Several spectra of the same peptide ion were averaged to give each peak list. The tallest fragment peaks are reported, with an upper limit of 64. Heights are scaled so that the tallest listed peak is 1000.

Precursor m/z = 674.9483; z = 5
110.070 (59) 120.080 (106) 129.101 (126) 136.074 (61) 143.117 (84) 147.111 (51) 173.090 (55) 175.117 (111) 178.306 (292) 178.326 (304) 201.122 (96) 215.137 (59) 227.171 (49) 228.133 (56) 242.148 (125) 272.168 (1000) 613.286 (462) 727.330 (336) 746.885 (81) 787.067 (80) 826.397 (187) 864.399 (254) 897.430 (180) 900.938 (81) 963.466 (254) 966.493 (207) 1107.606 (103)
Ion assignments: 175.117 = y1 +R; 272.168 = y2 +P; 613.286 = y5 +PED; 727.330 = y6 +N; 826.397 = y7 +V; 897.430 = y8 +A; 173.090 = b2 +TA; 864.399 = b8; 963.466 = b9 +V; 966.493 = b18^2; 215.137 = internal-TL; 227.171 = internal-LL; 228.133 = internal-GVA; 136.074 = imm. Y
Peptide: TADGKDYLVVATTRPETLLGDTGVAVNPEDPR, probable, 90%
Monoisotopic mass: 3369.7052 Da
Share of listed intensity explained: 67%
Bond coverage: 10 of 31
Organism: Escherichia coli
Order taken from the database: T1-A2, D3-L8, V10-L18, L19-V24, P28-D30

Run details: The sample analysed here came from Escherichia coli. Fragmentation type: HCD.